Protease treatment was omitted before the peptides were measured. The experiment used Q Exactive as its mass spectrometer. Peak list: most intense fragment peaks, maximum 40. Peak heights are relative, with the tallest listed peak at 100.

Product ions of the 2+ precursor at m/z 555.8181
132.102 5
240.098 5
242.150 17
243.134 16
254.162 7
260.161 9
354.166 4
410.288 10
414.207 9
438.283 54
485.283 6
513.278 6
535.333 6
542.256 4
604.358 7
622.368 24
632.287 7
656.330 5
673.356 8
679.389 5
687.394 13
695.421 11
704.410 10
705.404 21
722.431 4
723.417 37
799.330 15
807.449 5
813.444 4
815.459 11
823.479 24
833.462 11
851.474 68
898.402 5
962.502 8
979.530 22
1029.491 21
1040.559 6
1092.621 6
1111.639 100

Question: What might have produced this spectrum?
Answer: RPALPSTQQL, probability 99%

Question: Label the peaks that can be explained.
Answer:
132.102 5 y1
240.098 5 n/a
242.150 17 y2-H2O
243.134 16 y2-NH3
254.162 7 b2
260.161 9 y2
354.166 4 n/a
410.288 10 a4
414.207 9 n/a
438.283 54 b4
485.283 6 n/a
513.278 6 n/a
535.333 6 b5
542.256 4 int(PSTQQ)
604.358 7 b6-H2O
622.368 24 b6
632.287 7 n/a
656.330 5 y6-NH3
673.356 8 y6
679.389 5 n/a
687.394 13 n/a
695.421 11 a7
704.410 10 n/a
705.404 21 b7-H2O
722.431 4 n/a
723.417 37 b7
799.330 15 n/a
807.449 5 n/a
813.444 4 n/a
815.459 11 n/a
823.479 24 a8
833.462 11 b8-H2O
851.474 68 b8
898.402 5 n/a
962.502 8 b9-NH3
979.530 22 b9
1029.491 21 n/a
1040.559 6 n/a
1092.621 6 n/a
1111.639 100 n/a

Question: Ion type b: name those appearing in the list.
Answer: b2, b4, b5, b6, b7, b8 and b9.

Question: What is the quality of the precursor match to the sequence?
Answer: The m/z calculates to 555.8169, so the error is +2.1 ppm.